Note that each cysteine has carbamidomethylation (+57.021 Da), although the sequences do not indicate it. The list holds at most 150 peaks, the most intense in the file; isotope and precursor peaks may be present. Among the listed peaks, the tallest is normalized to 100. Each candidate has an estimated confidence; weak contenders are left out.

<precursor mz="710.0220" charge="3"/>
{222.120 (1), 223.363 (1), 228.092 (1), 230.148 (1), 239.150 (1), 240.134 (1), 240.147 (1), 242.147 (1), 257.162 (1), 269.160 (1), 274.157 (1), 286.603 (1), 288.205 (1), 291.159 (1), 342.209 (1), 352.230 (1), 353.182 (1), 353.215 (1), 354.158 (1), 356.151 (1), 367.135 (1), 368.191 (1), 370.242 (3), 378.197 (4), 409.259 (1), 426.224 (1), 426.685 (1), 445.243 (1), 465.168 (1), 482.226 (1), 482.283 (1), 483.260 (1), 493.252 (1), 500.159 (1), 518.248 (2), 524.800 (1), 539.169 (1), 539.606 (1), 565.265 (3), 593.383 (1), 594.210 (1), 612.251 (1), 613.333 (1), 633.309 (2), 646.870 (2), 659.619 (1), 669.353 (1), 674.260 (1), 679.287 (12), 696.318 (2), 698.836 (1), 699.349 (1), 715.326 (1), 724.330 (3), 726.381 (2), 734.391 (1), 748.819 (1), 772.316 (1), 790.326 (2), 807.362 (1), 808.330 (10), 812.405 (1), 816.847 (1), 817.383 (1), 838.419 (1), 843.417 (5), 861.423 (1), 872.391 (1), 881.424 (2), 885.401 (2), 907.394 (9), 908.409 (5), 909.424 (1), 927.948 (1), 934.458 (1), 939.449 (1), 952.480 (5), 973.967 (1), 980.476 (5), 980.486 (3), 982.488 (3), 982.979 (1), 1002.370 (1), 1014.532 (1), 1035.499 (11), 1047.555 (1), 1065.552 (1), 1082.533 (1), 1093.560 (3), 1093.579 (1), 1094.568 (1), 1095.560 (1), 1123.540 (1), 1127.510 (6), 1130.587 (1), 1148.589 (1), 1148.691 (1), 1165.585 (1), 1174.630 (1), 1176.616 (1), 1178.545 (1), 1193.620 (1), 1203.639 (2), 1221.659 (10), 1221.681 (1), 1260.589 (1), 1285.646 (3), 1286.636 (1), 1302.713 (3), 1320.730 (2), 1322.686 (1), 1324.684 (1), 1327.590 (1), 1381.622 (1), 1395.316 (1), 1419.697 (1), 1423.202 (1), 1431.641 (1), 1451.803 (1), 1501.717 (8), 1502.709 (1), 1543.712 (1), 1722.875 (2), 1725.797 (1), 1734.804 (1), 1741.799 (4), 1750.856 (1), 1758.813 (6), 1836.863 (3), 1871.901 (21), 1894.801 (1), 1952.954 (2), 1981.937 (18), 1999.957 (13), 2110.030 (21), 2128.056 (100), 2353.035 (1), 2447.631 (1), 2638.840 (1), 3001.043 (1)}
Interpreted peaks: y4 = 378.197; y7 = 679.287; y8 = 808.330; y9 = 907.394; y10 = 1035.499; y10(2+) = 518.248; y11 = 1148.589; y12 = 1285.646; y14 = 1501.717; y16 = 1758.813; y17 = 1871.901; y18 = 1999.957; b2 = 257.162; b3 = 370.242; b7 = 843.417; b8 = 980.476; b9 = 1093.560; b10 = 1221.659; b11 = 1320.730; b15 = 1750.856; b18 = 1981.937; y8-18 = 790.326; y11-18 = 1130.587; y13-18(2+) = 698.836; y15-17(2+) = 807.362; y16-17 = 1741.799; y17-17(2+) = 927.948; b2-18 = 239.150; b2-17 = 240.134; b3-18 = 352.230; b3-17 = 353.215; b8-17(2+) = 482.226; b10-18 = 1203.639; b11-18 = 1302.713; b17-17(2+) = 939.449; a8 = 952.480; parent = 2128.056; b9 13C = 1094.568; y14 13C = 1502.709
Plausible peptides:
  KQIQESEHIKVEN[Deamidated]GESGSK: 95%
Modifications: deamidation on N13
Elemental formula: C88H146N26O35
Theoretical neutral mass: 2127.0444 Da
Precursor error: -0.1 ppm
Share of listed intensity explained: 69%
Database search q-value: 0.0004
Precursor neutral mass: 2127.044 Da
Stretches of unproven order: Q4-E5, S6-E7, N13-E15, S16-S18

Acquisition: The sample under study is from Mus musculus. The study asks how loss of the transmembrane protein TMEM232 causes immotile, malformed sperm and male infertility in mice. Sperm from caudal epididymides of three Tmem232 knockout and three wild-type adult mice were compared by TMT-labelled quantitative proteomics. Sperm lysed in 8 M urea with protease inhibitors, sonicated, BCA-quantified, trypsin-digested, TMT-labelled; UPLC coupled to timsTOF Pro; MaxQuant search against UniProt mouse. Sample conditions: material: sperm from caudal epididymis; time: 8 weeks old; multiplexed genotypes: Tmem232 knockout and wild type. Digestion was done with trypsin. Mass spectrometer: timsTOF Pro. Note that fragments of known charge are reported as if singly charged.